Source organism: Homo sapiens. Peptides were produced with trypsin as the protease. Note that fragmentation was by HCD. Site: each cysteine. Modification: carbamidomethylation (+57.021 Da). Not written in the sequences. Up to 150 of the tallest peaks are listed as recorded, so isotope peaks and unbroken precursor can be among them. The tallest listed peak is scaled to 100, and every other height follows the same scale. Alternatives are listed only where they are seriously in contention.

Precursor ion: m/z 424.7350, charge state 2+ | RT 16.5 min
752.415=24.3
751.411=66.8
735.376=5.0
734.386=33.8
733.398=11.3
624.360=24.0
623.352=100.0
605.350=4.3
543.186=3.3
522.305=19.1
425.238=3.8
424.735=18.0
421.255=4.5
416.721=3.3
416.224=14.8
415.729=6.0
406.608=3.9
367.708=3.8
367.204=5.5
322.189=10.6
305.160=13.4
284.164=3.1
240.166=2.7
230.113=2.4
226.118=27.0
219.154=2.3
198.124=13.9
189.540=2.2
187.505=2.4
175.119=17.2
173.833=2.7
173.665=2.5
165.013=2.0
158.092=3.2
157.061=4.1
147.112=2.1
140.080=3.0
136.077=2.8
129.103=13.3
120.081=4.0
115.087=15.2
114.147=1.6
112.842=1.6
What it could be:
1) PQTTVFR, almost certain
Modifications: none
Theoretical neutral mass: 847.4552 Da
Intensity explained: 84%
Bond coverage: 6 of 6
From protein: Kelch-like protein 15 (KLHL15, Q96M94)
Stretches of unproven order: none
Fragment matches: y1 at 175.119, y2 at 322.189, y3 at 421.255, y4 at 522.305, y5 at 623.352, y6 at 751.411, b2 at 226.118, y1-17 at 158.092, y2-17 at 305.160, y6-18 at 733.398, y6-17 at 734.386, y6-18(2+) at 367.204, a2 at 198.124, p-18(2+) at 415.729, p-17(2+) at 416.224, p(2+) at 424.735, int. QT at 230.113, imm. F at 120.081, y6-18(2+)+i at 367.708, p(2+)+i at 425.238, y5+i at 624.360, y6+i at 752.415